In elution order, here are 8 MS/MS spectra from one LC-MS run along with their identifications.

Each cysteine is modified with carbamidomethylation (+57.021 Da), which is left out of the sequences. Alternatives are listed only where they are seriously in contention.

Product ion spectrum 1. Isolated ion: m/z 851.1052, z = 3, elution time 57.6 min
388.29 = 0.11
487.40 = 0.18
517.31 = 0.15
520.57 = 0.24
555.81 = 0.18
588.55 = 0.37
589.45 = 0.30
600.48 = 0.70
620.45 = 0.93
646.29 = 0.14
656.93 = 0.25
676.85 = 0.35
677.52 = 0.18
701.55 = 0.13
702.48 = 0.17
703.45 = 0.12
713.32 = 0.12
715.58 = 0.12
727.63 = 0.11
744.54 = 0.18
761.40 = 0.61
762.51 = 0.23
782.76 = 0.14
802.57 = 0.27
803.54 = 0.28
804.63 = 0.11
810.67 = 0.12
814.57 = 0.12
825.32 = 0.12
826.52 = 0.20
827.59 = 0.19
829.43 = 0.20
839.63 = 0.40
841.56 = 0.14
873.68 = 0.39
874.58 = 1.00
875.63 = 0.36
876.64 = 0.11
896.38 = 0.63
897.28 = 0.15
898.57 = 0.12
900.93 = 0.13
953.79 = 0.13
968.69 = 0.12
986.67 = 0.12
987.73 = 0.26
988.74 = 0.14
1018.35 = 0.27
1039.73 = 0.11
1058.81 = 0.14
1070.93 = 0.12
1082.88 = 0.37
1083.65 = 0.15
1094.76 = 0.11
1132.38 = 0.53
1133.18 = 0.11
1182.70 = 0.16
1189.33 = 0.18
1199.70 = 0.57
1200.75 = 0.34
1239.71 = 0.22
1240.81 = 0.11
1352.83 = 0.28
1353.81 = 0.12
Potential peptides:
#1 RAIQEELQAAELPEVLDEEVNR, probability 0.99
Error: +0.5 ppm; Cleavages seen: 11 of 21
Fragment assignments:
y7 874.58
b11(2+) 620.45
y10(2+) 600.48
b16(2+) 896.38
y6 761.40
y10 1199.70
b20(2+) 1132.38
b15(2+) 839.63
b19(2+) 1082.88
y7 13C 875.63
b12(2+) 676.85
y10 13C 1200.75
b12 1352.83
b18(2+) 1018.35
y11(2+) 656.93
b9(2+) 520.57
y6 13C 762.51
b11 1239.71
y8(2+) 487.40
b10(2+) 555.81
b21(2+) or y21-18(2+) 1189.33
y10-17 1182.70
y4 517.31
y5 646.29
b17(2+) 953.79
b8 or y17-18(2+) 968.69
b12 13C 1353.81
y3 388.29
b11 13C 1240.81
b9 1039.73

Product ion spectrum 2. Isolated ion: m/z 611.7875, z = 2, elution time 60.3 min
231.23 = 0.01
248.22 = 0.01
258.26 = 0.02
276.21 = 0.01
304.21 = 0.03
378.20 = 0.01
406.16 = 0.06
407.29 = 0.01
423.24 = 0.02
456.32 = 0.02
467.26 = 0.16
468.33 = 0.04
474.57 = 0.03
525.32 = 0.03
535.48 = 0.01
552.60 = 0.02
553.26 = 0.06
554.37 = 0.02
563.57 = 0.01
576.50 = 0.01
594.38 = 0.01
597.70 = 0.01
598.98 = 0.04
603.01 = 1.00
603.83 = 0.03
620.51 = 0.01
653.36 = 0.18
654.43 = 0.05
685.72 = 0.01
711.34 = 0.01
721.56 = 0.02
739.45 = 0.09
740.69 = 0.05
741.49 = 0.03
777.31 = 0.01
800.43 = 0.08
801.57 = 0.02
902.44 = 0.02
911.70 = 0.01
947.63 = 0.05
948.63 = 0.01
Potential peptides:
#1 QFFFWYER, probability 0.99
Error: -0.2 ppm; Cleavages seen: 5 of 7
Fragment assignments:
precursor-18(2+) 603.01
y4 653.36
y3 467.26
b5-17 739.45
y5 800.43
b4-17 553.26
b3-17 406.16
y4 13C 654.43
y6 947.63
y3 13C 468.33
y2 304.21
y6(2+) 474.57
y5 13C 801.57
b4-17 13C 554.37
y6 13C 948.63
b3-17 13C 407.29

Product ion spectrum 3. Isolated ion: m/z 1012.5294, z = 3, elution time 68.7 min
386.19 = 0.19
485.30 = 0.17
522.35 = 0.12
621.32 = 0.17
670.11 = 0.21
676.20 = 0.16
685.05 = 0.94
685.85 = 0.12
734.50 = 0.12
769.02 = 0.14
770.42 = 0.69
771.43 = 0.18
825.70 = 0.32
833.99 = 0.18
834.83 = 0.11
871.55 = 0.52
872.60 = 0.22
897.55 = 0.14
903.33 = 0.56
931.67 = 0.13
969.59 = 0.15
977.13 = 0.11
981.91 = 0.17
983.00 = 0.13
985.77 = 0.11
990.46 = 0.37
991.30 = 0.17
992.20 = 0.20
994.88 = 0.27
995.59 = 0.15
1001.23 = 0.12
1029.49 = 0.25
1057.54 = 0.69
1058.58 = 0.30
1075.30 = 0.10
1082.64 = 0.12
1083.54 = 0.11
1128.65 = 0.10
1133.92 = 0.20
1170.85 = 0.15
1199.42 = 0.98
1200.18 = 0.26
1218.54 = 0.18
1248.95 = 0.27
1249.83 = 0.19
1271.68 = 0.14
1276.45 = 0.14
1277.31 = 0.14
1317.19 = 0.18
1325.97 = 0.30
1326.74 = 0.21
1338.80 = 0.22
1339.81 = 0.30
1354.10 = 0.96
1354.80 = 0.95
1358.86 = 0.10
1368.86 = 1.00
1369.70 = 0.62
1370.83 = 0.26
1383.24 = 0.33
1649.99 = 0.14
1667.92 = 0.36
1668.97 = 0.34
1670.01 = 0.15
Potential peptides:
#1 ESIPIVPTVHYSMGGVPTLWTGEVVNPR, probability 0.90
Error: +2.5 ppm; Cleavages seen: 13 of 27
Fragment assignments:
y12 1368.86
y22(2+) 1199.42
y25(2+) 1354.10
y12(2+) 685.05
y7 770.42
y9 1057.54
y12 13C 1369.70
y8 871.55
b19(2+) 990.46
b16 1667.92
b16 13C 1668.97
b16-18(2+) 825.70
b25(2+) 1325.97
y9 13C 1058.58
y23(2+) 1248.95
y8 13C 872.60
b21(2+) 1133.92
y3 386.19
y7 13C 771.43
y18(2+) 981.91
b6-18 621.32
y4 485.30
y10 1170.85
b24(2+) 1276.45
y11 1271.68
b16-18 1649.99
b5-18 522.35
y13(2+) 734.50

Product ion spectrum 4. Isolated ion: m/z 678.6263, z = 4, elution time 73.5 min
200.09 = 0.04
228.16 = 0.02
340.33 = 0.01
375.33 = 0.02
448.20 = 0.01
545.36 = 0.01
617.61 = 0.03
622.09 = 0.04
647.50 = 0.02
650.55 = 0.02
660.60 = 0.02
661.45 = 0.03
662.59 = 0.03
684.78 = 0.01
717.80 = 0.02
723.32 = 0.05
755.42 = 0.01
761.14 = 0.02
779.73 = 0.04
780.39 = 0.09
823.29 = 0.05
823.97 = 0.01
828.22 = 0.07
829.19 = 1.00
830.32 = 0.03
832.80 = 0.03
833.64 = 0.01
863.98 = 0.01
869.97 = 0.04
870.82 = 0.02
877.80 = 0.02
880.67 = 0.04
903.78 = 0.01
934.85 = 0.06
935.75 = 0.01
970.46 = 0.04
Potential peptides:
#1 NIFGLDLANVNSLNLLHLAPGGHVGR, probability 0.90
Error: +3.5 ppm; Cleavages seen: 6 of 25
Fragment assignments:
y24(3+) 829.19
y16(2+) 828.22
y18(2+) 934.85
y21(3+) 723.32
a2 200.09
y19(2+) 970.46
y7-18 661.45
b2 228.16
b6 660.60

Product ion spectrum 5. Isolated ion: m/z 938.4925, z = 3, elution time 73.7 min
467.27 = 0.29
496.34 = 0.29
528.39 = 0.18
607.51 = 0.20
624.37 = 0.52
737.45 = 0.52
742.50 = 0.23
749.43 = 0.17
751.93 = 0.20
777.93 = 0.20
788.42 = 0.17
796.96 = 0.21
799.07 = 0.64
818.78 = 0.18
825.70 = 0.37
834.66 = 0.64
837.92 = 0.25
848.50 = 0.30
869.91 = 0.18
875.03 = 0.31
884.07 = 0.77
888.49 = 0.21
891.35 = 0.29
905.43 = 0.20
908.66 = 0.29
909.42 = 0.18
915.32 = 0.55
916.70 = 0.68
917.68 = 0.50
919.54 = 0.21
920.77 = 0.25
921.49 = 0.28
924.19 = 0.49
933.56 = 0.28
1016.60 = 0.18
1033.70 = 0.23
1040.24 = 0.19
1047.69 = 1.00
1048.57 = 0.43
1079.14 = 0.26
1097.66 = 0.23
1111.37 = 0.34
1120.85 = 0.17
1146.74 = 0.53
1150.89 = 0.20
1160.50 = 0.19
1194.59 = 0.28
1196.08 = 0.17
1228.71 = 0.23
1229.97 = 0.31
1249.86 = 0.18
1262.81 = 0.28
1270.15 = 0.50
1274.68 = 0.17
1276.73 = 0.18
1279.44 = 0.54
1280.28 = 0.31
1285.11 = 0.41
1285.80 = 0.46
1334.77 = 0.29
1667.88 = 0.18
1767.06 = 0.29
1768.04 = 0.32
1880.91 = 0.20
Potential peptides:
#1 LMFTELLANPSHLEAVNPVLQGYTR, probability 0.99
Error: -0.9 ppm; Cleavages seen: 12 of 24
Fragment assignments:
y9 1047.69
b16(2+) 884.07
y14(2+) or b14(2+) 799.07
b15(2+) 834.66
y10 1146.74
y5 624.37
y6 737.45
b23(2+) 1270.15
y9 13C 1048.57
y23(2+) 1285.11
b15-18(2+) 825.70
b16 13C 1768.04
b16-18(2+) 875.03
b7 848.50
b16 1767.06
y8(2+) 467.27
y4 496.34
y16(2+) 891.35
y8 933.56
b9 1033.70
b8 919.54
b21-18(2+) 1150.89
b17 1880.91
y19(2+) 1040.24
b9-17 1016.60
b15 1667.88

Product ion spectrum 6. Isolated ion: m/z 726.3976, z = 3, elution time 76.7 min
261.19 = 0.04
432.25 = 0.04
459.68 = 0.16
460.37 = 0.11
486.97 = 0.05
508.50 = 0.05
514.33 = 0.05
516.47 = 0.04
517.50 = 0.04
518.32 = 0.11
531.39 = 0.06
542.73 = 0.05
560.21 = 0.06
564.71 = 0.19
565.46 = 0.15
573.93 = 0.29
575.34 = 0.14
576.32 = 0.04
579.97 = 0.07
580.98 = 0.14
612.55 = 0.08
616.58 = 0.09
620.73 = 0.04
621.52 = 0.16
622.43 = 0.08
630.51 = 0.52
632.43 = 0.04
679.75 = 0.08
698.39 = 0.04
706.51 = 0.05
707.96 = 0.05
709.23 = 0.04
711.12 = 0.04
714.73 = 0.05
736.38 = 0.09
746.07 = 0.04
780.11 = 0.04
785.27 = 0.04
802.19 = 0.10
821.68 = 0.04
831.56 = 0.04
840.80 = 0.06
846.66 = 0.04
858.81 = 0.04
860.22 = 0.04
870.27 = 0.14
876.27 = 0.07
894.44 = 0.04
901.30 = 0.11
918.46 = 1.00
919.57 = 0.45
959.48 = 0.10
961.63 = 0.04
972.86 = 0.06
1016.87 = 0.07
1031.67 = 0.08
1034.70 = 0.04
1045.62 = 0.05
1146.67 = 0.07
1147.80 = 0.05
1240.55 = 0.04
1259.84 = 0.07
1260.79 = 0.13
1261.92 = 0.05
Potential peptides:
#1 LRWEFVTTLLPVFGGNEAK, probability 0.90
Error: +1.3 ppm; Cleavages seen: 5 of 18
Fragment assignments:
y9 918.46
b10(2+) 630.51
y9 13C 919.57
b9(2+) 573.93
b10-18(2+) 621.52
y9(2+) 459.68
y6 575.34
y5 518.32
b13(2+) 802.19
y10 1031.67
b9 1146.67
b10 1259.84
b9 13C 1147.80
y10(2+) 516.47
y6 13C 576.32
b6 831.56

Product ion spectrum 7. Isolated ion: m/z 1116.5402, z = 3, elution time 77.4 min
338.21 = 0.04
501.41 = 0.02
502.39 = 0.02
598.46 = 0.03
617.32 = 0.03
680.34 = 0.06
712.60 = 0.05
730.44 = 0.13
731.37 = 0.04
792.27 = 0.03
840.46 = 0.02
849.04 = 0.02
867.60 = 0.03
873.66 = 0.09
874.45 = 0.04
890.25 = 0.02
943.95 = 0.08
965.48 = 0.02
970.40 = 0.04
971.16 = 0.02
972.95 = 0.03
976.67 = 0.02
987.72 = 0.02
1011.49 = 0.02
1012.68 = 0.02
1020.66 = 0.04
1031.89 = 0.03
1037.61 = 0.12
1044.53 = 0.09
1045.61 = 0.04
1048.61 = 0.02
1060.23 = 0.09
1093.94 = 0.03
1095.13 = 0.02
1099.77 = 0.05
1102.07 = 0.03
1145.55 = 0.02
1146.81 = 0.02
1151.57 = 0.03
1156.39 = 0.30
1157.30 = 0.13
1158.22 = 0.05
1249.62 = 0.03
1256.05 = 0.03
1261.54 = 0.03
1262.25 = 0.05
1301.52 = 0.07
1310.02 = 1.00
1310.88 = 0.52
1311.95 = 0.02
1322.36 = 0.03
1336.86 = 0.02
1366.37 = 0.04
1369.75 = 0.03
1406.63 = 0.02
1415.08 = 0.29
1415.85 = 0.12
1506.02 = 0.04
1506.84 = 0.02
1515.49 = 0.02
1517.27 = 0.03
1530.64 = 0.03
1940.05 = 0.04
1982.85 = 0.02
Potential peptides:
#1 AVFDSPLPPLPCDGSVNPDLLVGFSHYDYR, probability 0.90
Error: +0.6 ppm; Cleavages seen: 9 of 29
Fragment assignments:
y23(2+) 1310.02
y20(2+) 1156.39
y25(2+) 1415.08
b7 730.44
b10 1037.61
y23(3+) 873.66
y28(3+) 1060.23
y8 1044.53
b7 13C 731.37
b28(2+) 1506.02
y2 338.21
y8 13C 1045.61
y24(2+) 1366.37
y11 1369.75
b6 617.32
y6 840.46

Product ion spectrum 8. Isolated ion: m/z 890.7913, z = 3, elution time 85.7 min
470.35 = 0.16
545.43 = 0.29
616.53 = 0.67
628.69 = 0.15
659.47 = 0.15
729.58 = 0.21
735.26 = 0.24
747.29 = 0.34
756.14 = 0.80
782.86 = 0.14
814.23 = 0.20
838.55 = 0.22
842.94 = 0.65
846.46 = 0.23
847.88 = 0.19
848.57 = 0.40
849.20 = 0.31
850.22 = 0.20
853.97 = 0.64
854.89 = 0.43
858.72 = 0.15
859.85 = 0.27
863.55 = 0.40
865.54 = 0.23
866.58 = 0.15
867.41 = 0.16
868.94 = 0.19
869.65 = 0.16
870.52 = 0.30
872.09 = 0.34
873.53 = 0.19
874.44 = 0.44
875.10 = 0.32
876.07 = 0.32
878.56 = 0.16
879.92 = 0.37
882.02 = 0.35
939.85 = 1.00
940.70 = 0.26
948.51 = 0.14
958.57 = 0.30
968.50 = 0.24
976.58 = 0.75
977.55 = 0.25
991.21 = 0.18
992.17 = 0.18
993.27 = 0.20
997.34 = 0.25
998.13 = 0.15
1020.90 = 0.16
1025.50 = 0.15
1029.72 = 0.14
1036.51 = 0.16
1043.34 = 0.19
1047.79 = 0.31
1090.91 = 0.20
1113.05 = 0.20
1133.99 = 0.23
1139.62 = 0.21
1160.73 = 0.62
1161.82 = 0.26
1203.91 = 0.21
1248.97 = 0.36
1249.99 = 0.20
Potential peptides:
#1 YTPWEWIAIQEADQPLIAEQIR, probability 0.99
Error: +1.2 ppm; Cleavages seen: 10 of 21
Fragment assignments:
y8 939.85
y13(2+) 756.14
b7 976.58
y5 616.53
b9 1160.73
b6 863.55
b21(2+) 1248.97
b8 1047.79
b7-18 958.57
y4 545.43
b9 13C 1161.82
y8 13C 940.70
b7 13C 977.55
y6 729.58
y20(2+) 1203.91
b5-18 659.47

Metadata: The sample was prepared from Trypanosoma brucei brucei TREU927. The sample: strain: TREU927; material: affinity-purified mitoribosomal small subunit assembly intermediate. For digestion, trypsin was used. The measurements were made on LTQ Orbitrap Elite. MS2 resolution: low (0.5 m/z tolerance).